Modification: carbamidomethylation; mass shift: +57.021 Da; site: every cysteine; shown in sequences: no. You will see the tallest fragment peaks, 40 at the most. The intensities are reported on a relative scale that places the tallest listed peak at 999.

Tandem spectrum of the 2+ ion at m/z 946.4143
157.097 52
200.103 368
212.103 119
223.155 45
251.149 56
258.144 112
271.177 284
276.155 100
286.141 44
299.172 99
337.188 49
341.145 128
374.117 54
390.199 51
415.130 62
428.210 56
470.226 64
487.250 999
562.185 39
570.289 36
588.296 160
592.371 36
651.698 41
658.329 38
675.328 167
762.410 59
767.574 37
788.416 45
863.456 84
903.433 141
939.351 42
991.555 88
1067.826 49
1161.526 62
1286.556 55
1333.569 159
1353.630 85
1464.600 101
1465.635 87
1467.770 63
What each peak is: y4 at 487.250, b3 at 200.103, a4 at 271.177, y6 at 675.328, y5 at 588.296, y12 at 1333.569, y8 at 903.433, int. PNE at 341.145, int. PN at 212.103, y2-18 at 258.144, y13 at 1464.600, y2 at 276.155, b4 at 299.172, y4-17 at 470.226, y10 at 1161.526, b5 at 428.210, int. DEE at 374.117, int. GV at 157.097, y3 at 390.199, y7 at 788.416, int. GVE at 286.141, y5-18 at 570.289
Best candidate: AAGVEMGDEEDLSTPNEK
Est. probability: 0.99
Lower-ranked matches: n/a
Mods: none; Molecular formula: C76H122N20O34S; Calculated mass: 1890.8153 Da; Bond coverage: 12 of 17; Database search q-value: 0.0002; Precursor neutral mass: 1890.814 Da; Residues whose order the peaks leave open: A1-G3, G7-D8, E17-K18

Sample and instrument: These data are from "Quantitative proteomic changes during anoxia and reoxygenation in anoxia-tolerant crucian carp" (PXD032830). The study asks how the proteome of the anoxia-tolerant crucian carp responds to anoxia and reoxygenation. Brain, heart and liver from fish kept in normoxia, five days of anoxia, or five days of anoxia plus one day of reoxygenation (six fish per group) were analysed by label-free proteomics. Sample details: organism: Carassius carassius. The proteins had been digested by trypsin. Instrument = Q Exactive.